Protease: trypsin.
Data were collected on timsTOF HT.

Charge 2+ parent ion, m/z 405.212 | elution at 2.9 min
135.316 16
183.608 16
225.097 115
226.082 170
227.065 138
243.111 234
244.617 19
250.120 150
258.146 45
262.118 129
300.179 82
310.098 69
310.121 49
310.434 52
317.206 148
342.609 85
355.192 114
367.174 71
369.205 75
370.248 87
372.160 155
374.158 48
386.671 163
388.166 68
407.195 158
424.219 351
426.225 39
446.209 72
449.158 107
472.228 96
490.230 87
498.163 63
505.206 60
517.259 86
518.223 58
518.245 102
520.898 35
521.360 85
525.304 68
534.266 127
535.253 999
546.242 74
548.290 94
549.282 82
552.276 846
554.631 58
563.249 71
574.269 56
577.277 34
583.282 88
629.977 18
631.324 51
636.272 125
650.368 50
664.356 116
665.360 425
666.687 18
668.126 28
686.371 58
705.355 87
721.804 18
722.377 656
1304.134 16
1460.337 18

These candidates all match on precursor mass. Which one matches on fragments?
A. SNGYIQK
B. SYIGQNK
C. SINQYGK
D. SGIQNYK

D - SGIQNYK. The matched b and y ions number 2 for A, 1 for B, 1 for C and 5 for D.

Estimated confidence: 0.95
Marked peaks:
258.146,b3
407.195,y3-NH3
424.219,y3
534.266,y4-H2O
535.253,y4-NH3
552.276,y4
665.360,y5
705.355,y6-NH3
722.377,y6